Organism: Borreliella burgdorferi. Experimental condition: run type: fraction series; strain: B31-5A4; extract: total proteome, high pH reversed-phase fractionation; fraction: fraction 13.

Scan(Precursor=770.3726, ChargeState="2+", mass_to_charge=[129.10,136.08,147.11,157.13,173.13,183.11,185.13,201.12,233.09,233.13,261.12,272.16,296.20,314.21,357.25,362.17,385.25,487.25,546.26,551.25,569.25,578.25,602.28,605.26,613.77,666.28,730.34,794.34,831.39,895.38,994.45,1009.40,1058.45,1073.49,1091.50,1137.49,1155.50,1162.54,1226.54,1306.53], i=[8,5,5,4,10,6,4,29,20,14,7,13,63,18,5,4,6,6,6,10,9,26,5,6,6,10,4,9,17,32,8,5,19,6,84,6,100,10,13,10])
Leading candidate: no confident match
Observed mass: 1538.731 Da